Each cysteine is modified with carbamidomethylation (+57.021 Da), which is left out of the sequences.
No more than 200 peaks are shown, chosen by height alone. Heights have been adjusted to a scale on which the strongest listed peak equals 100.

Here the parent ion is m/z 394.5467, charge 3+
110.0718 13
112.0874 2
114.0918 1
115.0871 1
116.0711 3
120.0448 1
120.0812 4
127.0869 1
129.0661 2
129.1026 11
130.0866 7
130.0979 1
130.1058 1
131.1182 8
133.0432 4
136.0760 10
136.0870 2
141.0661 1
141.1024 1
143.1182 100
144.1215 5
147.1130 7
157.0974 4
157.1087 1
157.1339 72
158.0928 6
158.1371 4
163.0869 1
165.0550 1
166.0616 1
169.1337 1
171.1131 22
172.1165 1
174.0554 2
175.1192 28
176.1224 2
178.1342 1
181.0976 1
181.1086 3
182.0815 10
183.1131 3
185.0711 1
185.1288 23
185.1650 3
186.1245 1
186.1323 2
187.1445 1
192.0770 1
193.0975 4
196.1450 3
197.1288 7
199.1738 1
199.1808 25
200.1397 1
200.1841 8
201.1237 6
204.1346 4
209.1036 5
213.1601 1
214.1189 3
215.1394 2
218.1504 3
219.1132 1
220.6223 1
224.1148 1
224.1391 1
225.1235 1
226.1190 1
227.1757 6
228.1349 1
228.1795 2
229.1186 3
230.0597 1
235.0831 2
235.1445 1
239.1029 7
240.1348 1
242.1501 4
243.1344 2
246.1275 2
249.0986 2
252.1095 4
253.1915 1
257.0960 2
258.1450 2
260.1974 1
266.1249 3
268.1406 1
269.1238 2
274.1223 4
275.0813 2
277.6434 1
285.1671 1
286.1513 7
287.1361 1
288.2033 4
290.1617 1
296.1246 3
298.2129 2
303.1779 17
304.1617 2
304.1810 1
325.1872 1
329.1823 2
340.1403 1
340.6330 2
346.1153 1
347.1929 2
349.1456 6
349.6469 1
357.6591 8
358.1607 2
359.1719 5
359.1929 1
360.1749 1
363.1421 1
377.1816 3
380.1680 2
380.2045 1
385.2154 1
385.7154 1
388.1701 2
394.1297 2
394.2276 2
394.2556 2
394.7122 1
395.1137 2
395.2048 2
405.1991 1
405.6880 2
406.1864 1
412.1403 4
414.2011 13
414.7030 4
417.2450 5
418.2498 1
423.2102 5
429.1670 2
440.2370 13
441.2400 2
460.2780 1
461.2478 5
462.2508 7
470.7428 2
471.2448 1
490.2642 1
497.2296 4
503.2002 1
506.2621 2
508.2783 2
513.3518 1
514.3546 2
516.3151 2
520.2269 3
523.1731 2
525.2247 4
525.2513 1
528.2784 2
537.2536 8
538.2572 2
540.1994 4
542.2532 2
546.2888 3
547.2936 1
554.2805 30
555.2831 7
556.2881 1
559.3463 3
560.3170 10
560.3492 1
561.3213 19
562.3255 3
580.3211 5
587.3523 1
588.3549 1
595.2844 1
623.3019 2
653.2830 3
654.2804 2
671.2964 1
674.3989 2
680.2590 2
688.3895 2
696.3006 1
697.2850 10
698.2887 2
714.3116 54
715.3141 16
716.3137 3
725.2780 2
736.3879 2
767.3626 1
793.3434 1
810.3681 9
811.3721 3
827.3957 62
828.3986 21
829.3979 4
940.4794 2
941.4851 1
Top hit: AVAILCNHQR
Probability: 0.99
Modifications: only the fixed ones
Formula: C49H84N18O14S
Precursor error: +4.0 ppm
Share of listed intensity explained: 67%
Cleavages seen: 8 of 9
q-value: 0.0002
Protein's organism: Mus musculus
Observed mass: 1180.618 Da
Fragment matches: a(2) (143.1182); internal-AI-CO (157.1339); y(6) (827.3957); y(5) (714.3116); y(4) (554.2805); y(1) (175.1192); internal-IL-CO (199.1808); internal-AI (185.1288); b(2) (171.1131); y(6) isotope (828.3986); y(2) (303.1779); y(5) isotope (715.3141); y(6)++ (414.2011); y(3) (440.2370); imm(H) (110.0718); y(5)-NH3 (697.2850); y(6)-NH3 (810.3681); y(4)-NH3 (537.2536); internal-IL-CO isotope (200.1841); y(5)++ (357.6591); y(4) isotope (555.2831); y(2)-NH3 (286.1513); y(1)-NH3 (158.0928); internal-IL (227.1757); y(5)-NH3++ (349.1456); y(3)-NH3 (423.2102); a(2) isotope (144.1215); internal-LC (274.1223); internal-CNH (412.1403); y(6)++ isotope (414.7030); y(6) 2nd isotope (829.3979); b(3) (242.1501); internal-LCNH (525.2247); internal-CNHQ (540.1994); internal-AI-CO isotope (158.1371); internal-NH (252.1095); imm(C(cam)) (133.0432); y(6)-NH3 isotope (811.3721); internal-HQ (266.1249); y(5) 2nd isotope (716.3137); y(5)++ isotope (358.1607); internal-AIL (298.2129); y(3) isotope (441.2400); internal-LC-CO (246.1275); y(1) isotope (176.1224); internal-IL isotope (228.1795); y(5)-NH3 isotope (698.2887); internal-CN (275.0813); y(8)++ (506.2621); imm(R-NH3) (112.0874); y(7)++ (470.7428); y(7) (940.4794); y(6)-NH3++ (405.6880); internal-NHQ (380.1680); y(4)-NH3 isotope (538.2572); internal-AI isotope (186.1323); y(2) isotope (304.1810); internal-NH-CO (224.1148); b(2) isotope (172.1165); y(5)-NH3++ isotope (349.6469); y(2)-H2O (285.1671); y(6)-NH3++ isotope (406.1864); y(1)-H2O (157.1087); y(7)++ isotope (471.2448); y(4)++ (277.6434); y(4) 2nd isotope (556.2881); y(7) isotope (941.4851); y(3)++ (220.6223); b(3)-H2O (224.1391)

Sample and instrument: Sample organism: Mus musculus. Sample conditions: strain: C57BL/6J; material: isolated lung alveolar type 2 cells; genotype: wild type (WT/CreERT). Digestion of the proteins employed trypsin. Run on Q Exactive HF, fragmented with HCD.